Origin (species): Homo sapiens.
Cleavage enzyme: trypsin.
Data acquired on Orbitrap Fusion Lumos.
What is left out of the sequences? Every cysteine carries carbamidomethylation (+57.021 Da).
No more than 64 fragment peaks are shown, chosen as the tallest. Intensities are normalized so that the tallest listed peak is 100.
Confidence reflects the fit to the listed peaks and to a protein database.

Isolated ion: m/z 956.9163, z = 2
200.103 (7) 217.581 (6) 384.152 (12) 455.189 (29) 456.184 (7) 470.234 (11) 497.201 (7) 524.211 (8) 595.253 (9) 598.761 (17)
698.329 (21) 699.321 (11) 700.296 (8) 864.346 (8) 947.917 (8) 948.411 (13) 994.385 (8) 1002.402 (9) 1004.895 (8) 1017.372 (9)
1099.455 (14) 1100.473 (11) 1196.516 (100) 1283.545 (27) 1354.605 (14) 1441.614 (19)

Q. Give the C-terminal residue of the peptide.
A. K = lysine.

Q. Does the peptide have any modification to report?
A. Modifications to report: none.

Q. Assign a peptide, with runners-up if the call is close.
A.
- QASNASASPPSGCPMHEGK: almost certain

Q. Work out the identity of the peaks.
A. 200.103 (b2), 384.152 (b4-NH3), 455.189 (b5-NH3), 470.234 (y4), 598.761 (y11^2), 698.329 (y6), 947.917 (prec-H2O^2), 948.411 (prec-H2O^2 isotope), 1002.402 (y9), 1099.455 (y10), 1196.516 (y11), 1283.545 (y12), 1441.614 (y14)

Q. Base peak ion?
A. The peak at m/z 1196.516 is y11: the last 11 residues (PPSGCPMHEGK), charge 1+.

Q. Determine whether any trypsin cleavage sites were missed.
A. Count: 0.